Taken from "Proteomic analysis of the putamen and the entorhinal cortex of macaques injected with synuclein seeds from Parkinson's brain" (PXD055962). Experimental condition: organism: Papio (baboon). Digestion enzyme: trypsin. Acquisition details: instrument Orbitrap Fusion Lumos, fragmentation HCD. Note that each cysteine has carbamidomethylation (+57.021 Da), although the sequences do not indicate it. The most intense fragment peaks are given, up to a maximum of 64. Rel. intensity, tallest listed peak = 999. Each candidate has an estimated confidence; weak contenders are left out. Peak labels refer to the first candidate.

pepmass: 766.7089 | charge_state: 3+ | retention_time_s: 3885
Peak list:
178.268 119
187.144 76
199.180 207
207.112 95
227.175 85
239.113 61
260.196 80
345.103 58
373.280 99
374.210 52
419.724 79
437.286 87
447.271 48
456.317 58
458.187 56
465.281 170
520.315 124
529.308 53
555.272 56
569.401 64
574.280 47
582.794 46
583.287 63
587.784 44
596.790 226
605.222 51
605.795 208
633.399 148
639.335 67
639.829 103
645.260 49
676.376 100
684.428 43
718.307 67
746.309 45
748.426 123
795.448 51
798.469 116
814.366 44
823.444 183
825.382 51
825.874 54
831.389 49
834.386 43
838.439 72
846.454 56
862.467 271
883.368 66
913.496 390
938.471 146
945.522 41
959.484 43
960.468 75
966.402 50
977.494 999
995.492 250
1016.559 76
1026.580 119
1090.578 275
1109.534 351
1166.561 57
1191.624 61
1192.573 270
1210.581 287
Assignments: 529.308 = y5 | 838.439 = y8 +PPD | 419.724 = y8 2+ | 938.471 = y18 2+ | 207.112 = a2
Matches:
#1 SFSTGADLGHWVTTPPDIPGSR (prob. 60%)